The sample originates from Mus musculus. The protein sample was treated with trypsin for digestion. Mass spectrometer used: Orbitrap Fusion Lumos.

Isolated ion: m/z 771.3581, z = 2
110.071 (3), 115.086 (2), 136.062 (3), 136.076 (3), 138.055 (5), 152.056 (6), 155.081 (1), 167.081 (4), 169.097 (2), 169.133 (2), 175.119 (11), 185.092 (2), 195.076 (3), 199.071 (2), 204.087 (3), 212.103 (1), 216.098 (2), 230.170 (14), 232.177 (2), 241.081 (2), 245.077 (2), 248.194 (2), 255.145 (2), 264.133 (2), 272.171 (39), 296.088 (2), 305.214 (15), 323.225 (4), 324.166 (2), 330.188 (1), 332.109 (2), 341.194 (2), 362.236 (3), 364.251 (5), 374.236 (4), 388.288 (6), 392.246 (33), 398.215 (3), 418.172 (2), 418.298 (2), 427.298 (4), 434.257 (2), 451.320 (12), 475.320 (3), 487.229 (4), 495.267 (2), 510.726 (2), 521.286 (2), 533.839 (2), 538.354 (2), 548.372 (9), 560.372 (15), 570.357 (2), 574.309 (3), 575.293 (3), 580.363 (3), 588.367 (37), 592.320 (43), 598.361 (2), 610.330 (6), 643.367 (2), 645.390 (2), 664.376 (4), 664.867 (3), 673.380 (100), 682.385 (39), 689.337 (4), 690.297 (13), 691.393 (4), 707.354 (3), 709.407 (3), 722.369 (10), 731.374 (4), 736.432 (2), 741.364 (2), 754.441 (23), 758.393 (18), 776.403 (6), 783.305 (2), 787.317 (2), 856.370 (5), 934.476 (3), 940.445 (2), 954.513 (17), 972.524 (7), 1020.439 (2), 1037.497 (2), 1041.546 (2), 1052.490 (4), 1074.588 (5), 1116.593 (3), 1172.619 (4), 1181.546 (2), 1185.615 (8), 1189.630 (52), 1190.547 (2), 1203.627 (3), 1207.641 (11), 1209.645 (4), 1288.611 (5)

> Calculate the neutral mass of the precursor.
With 1.00728 as the proton mass, (m/z − 1.00728) × 2 = 1540.702 Da.

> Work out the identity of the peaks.
175.12 is y1 +R, 272.17 is y2 +P, 690.30 is y6, 392.25 is b1 +[TMTpro]-S, 588.37 is b3 +PV, 255.15 is y2-NH3, 341.19 is y3-H3PO4, 398.22 is y4-H3PO4, 495.27 is y5-H3PO4, 592.32 is y6-H3PO4, 856.37 is y8-H3PO4, 1052.49 is y10-H3PO4, 570.36 is b3-H2O, 754.44 is b5-H3PO4, 364.25 is a1, 560.37 is a3, 722.37 is p-H3PO4++, 305.21 is intact tag

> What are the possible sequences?
[TMTpro]-SPVPS[Phospho]PPGS[Phospho]PR (confidence 0.99)